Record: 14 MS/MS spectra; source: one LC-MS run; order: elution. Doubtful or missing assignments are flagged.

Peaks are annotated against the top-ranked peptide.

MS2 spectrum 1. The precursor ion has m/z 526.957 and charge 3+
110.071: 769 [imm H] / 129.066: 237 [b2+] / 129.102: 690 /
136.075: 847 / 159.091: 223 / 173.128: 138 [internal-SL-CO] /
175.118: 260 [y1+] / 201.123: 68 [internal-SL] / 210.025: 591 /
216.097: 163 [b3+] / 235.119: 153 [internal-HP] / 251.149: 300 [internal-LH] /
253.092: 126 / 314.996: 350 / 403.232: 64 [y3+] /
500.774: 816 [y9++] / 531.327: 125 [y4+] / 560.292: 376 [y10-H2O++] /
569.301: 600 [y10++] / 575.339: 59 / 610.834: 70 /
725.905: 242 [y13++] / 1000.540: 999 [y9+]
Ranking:
1. GASLLHPSDVAKVER, probability 99%
Source protein: Large ribosomal subunit protein bL35 (rpmI, Q88K25) | Precursor neutral mass: 1577.849 Da

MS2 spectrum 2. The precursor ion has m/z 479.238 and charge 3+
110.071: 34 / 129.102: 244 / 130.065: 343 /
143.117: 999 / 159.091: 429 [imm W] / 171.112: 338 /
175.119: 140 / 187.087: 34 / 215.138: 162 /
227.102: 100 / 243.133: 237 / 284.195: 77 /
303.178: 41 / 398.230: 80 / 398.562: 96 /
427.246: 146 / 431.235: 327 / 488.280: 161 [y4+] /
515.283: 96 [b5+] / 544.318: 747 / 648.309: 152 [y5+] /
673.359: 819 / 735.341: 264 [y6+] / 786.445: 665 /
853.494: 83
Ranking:
1. KVESAWSC(cam)VRVD, probability 90%
Source protein: dGMP, dTMP, dhydroxyCMP kinase (PP_1964, Q88LG8) | Precursor neutral mass: 1434.692 Da

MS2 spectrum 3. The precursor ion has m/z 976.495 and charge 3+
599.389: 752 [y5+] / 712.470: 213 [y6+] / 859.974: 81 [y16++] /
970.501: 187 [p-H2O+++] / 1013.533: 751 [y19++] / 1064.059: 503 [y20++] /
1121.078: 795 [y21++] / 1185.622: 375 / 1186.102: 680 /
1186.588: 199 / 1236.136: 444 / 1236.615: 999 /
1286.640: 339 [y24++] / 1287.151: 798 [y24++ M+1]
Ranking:
1. GLGQTTENTGSYTTGSMQTATKLPLTLR, probability 90%
Source protein: Outer membrane ferripyoverdine receptor FpvA, TonB-dependent (fpvA, Q88F81) | Precursor neutral mass: 2926.463 Da

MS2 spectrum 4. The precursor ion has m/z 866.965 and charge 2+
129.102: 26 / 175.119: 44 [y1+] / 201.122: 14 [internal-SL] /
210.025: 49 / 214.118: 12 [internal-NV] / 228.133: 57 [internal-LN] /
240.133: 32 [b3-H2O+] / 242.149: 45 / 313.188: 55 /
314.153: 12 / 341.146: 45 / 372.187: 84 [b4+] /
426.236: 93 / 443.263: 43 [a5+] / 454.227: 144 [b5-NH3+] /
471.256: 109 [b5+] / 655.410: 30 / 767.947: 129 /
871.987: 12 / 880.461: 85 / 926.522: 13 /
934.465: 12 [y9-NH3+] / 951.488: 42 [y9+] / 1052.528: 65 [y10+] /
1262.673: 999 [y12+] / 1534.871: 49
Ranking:
1. GSLNVPLTAGYSVAIDR, probability 90%
Source protein: Membrane-bound lytic murein transglycosylase A (PP_4971, Q88D56) | Precursor neutral mass: 1731.915 Da

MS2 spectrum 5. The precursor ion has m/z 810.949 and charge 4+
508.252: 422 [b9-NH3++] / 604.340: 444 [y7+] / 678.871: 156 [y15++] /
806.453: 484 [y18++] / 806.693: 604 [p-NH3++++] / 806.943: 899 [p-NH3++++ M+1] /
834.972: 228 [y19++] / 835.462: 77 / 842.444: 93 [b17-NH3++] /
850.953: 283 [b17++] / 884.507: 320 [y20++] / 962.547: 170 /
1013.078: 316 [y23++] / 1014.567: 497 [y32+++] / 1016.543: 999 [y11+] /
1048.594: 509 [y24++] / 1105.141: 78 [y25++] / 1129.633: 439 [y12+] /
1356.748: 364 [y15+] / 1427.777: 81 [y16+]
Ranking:
1. QAPVKDQHQIAGTVVGALAGGLLGNQIGGGTGKK, probability 45%
2. QAPVKDQHQIAGTVVGAIAGGLLGNQIGGGTGKK, probability 45%
Leucine and isoleucine cannot be told apart here.
Precursor neutral mass: 3239.767 Da

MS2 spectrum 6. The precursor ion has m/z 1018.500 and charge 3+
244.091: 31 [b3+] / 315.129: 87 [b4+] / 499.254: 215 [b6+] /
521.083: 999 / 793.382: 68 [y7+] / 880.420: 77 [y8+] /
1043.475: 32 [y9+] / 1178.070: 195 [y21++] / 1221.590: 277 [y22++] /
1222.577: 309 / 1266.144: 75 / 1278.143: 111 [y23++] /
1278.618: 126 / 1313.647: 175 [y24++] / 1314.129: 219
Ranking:
1. GADALAISPIHALSAIDQEHYSPYSPSSR, probability 90%
Source protein: 4-alpha-glucanotransferase (malQ, Q88FN7) | Precursor neutral mass: 3052.478 Da

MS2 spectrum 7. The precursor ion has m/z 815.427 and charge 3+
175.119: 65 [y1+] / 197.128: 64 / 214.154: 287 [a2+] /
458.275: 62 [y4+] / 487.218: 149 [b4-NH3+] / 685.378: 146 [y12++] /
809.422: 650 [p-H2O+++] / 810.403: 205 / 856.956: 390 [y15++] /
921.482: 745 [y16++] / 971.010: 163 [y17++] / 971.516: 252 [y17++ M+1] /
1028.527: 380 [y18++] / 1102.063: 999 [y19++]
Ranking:
1. QLFDVETLELPTRSDIEPSVR, probability 90%
Source protein: KAP NTPase domain-containing protein (PP_1936, Q88LJ5) | Precursor neutral mass: 2443.259 Da

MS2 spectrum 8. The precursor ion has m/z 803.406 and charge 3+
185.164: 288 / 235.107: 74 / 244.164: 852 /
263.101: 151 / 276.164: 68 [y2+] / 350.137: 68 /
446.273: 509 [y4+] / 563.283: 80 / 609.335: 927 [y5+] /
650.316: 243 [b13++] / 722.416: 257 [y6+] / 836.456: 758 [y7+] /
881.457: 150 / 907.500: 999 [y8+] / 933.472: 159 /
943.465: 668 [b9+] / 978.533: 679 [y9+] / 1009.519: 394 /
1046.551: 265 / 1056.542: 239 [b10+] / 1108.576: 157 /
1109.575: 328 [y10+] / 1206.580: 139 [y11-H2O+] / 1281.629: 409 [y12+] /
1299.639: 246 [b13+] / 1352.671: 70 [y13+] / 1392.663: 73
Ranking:
1. VKGEWNSAAIAGDMAANLYGLTR, probability 99%
Source protein: Bifunctional chorismate mutase/prephenate dehydratase (pheA, Q88M06) | Precursor neutral mass: 2407.196 Da

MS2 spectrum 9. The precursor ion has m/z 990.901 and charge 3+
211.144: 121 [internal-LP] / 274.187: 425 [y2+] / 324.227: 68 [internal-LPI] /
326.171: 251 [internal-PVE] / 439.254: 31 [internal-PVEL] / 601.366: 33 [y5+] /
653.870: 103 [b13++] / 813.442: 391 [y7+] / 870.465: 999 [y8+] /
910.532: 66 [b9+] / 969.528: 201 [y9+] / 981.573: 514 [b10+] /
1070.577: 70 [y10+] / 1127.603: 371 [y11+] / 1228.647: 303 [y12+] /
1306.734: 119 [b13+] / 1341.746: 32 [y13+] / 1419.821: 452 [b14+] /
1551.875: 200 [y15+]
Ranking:
1. KAQLVIEGAAPVELPILTGTVGPDVIDVR, probability 90%
Source protein: Citrate synthase (gltA, Q88FA4) | Precursor neutral mass: 2969.681 Da

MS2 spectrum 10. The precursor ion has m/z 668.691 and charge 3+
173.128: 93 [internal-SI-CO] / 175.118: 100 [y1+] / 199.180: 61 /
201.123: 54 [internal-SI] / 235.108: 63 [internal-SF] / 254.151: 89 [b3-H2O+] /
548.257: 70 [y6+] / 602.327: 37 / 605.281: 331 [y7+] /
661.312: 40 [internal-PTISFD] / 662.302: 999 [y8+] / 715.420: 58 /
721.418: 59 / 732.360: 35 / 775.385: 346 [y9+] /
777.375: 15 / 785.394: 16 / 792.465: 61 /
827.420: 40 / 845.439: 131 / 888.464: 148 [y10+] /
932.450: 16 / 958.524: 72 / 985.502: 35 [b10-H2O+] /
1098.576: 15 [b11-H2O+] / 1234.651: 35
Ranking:
1. ASIPTISFDAIIIGGGGAGMR, probability 90%
Source protein: Succinate dehydrogenase flavoprotein subunit (sdhA, Q88FA7) | Precursor neutral mass: 2003.051 Da

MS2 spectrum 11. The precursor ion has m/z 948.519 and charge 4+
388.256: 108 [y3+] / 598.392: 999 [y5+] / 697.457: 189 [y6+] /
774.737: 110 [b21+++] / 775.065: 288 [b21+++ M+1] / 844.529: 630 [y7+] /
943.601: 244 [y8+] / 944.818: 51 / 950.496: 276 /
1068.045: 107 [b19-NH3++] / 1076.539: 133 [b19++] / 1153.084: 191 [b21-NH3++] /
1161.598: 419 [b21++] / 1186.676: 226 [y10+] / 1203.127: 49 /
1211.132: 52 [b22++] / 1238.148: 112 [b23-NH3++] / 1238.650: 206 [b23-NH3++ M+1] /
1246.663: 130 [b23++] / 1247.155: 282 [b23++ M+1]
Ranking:
1. QKPIYHSTYTGRPPDEPAILGVALNEVFVPILQK, probability 90%
Source protein: 3-octaprenyl-4-hydroxybenzoate carboxy-lyase (ubiD, Q88CG8) | Precursor neutral mass: 3790.047 Da

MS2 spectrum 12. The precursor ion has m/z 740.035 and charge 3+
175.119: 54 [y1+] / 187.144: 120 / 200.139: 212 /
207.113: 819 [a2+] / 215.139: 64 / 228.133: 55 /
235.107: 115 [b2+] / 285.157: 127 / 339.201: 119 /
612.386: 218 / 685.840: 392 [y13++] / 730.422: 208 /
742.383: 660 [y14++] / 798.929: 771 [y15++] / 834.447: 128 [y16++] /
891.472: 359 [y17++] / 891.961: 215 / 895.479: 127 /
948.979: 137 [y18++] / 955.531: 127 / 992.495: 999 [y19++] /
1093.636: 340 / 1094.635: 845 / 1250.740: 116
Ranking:
1. AYSDNALLSFAAAFEATGSRR, probability 90%
Source protein: Amidase family protein (PP_2932, Q88IR7) | Precursor neutral mass: 2217.083 Da

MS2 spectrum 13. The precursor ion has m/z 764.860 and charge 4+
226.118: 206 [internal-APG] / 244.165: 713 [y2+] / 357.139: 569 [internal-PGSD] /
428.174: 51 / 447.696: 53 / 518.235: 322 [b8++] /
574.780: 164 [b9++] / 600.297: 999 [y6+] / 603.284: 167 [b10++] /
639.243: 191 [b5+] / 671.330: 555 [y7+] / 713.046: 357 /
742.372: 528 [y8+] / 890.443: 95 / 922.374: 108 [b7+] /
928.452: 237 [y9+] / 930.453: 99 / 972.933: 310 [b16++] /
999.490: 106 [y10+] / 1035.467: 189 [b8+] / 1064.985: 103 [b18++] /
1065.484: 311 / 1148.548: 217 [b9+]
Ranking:
1. DHRDDPWLIGYFADNELAWAAPGSDPK, probability 90%
Source protein: Hydrolase (PP_1126, Q88NS8) | Precursor neutral mass: 3055.411 Da

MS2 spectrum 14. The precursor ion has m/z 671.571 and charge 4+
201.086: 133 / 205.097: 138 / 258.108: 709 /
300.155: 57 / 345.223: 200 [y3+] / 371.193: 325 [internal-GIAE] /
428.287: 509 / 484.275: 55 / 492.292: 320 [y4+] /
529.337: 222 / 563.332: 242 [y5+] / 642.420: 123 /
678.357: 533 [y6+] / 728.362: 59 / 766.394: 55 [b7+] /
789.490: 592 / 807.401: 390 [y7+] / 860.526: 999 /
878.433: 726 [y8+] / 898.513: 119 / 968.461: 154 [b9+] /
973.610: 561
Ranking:
1. GHVPFLDMAYQGFGDGIAEDAFAVR, probability 90%
Source protein: Aminotransferase (tyrB, Q88LG1) | Precursor neutral mass: 2682.255 Da

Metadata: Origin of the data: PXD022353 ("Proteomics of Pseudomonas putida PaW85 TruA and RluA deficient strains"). The sample was obtained from Pseudomonas putida KT2440. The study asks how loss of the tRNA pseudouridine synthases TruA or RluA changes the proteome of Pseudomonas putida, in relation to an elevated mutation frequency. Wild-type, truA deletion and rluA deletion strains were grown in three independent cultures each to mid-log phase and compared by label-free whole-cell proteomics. Peptides were generated by digestion with trypsin. Spectra from LTQ Orbitrap XL.